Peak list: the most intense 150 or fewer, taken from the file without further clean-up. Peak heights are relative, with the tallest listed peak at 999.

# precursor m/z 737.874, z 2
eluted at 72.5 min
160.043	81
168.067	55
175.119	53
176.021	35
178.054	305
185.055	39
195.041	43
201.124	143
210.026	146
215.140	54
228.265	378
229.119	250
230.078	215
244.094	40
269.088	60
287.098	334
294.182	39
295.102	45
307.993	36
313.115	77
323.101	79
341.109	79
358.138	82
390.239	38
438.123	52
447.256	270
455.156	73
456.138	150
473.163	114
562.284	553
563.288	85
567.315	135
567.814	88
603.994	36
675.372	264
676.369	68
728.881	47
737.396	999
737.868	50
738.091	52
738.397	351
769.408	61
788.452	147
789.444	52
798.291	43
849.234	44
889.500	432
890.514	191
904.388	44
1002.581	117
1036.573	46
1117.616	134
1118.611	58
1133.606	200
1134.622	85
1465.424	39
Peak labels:
ion	m/z
y(4)	390.239
y(5) +G	447.256
y(6) +D	562.284
y(7) +I	675.372
y(8) +L	788.452
y(9) +T	889.500
y(10) +I	1002.581
y(11) +D	1117.616
b(2) +DN	230.078
b(3) +G	287.098
b(4) +A	358.138
b(5) +D	473.163
b(3)-H2O	269.088
b(4)-NH3	341.109
b(5)-H2O	455.156
b(5)-NH3	456.138
internal DI-CO	201.124
internal IT	215.140
internal DI	229.119
internal GAD	244.094
y(6) 13C	563.288
y(7) 13C	676.369
y(11) 13C	1118.611
Leading candidate: DNGADITLIDGGSVK
Chance of being right: 99%
Elemental formula: C61H103N17O25; Calculated mass: 1473.7311 Da; Share of listed intensity explained: 48%; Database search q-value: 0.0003; Precursor neutral mass: 1473.733 Da

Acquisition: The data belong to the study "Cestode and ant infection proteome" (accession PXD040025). Sample origin: Temnothorax nylanderi. Digestion protease: trypsin. Tandem mass spectra were obtained on Q Exactive HF by means of HCD fragmentation.